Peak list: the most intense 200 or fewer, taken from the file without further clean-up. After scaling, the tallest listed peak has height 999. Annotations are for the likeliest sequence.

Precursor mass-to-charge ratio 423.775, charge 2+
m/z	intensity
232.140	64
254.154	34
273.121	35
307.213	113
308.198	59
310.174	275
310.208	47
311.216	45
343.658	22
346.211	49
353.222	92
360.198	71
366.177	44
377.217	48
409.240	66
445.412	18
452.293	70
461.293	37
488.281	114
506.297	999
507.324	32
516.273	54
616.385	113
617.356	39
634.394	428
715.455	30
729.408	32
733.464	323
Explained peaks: 310.174 -> y2, 409.240 -> y3, 506.297 -> y4, 617.356 -> y5-NH3, 634.394 -> y5, 733.464 -> y6
Suggested sequence: LVKPVYK
Confidence in the match: 99%
Could also be: none
Mods: none | Chemical formula: C42H71N9O9 | Calculated monoisotopic mass: 845.5375 Da | Share of listed intensity explained: 64% | Cleavages seen: 5 of 6 | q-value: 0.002 | From protein: Trigger factor (tig, B8GX17) | Termini: one end was not made by the enzyme

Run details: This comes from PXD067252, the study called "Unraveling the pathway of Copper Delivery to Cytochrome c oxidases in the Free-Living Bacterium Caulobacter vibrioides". Species of origin: Caulobacter vibrioides NA1000. Sample conditions: strain: NA1000; material: whole cells. Peptides were generated by digestion with trypsin. Spectra from timsTOF Pro.